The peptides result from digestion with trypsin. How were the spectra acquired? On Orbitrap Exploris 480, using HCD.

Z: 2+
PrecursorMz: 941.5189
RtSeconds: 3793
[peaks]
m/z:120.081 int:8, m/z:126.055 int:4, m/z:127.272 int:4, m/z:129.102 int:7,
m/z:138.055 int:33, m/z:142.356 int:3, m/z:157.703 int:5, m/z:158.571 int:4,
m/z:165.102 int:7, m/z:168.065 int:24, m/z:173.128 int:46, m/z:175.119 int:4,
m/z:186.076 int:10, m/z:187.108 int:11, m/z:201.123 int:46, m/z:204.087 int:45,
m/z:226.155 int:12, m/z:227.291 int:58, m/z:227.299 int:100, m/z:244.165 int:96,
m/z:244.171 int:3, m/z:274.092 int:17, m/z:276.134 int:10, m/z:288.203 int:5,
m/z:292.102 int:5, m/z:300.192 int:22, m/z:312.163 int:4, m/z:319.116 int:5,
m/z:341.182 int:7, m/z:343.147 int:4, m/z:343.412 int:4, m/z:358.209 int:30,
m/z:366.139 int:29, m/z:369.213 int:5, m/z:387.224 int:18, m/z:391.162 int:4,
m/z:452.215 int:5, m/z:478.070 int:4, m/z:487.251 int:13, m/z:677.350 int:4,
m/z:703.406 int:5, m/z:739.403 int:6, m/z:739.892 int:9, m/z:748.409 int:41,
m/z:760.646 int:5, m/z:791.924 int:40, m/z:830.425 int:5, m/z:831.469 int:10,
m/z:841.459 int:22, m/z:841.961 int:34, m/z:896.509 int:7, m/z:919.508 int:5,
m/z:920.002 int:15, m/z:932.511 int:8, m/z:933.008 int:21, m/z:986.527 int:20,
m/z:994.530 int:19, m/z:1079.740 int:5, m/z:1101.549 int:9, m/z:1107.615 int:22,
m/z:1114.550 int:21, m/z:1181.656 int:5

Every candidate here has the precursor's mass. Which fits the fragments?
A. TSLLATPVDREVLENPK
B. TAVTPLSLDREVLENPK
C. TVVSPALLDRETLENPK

Select C (TVVSPALLDRETLENPK). Matched b and y ions stand at 3 for A, 3 for B and 14 for C.

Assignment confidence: confident
Marked peaks:
129.102  y1-H2O
173.128  a2
187.108  internal-VS
201.123  b2
226.155  y2-H2O
244.165  y2
300.192  b3
341.182  y3-NH3
358.209  y3
369.213  b4-H2O
387.224  b4
487.251  y4
739.403  y13-H2O(2+)
739.892  y13-NH3(2+)
748.409  y13(2+)
791.924  y14(2+)
830.425  y7
841.459  y15(2+)
841.961  y15(2+) 13C
896.509  b9
932.511  precursor-H2O(2+)
933.008  precursor-NH3(2+)
986.527  y8
1101.549  y9
1181.656  b11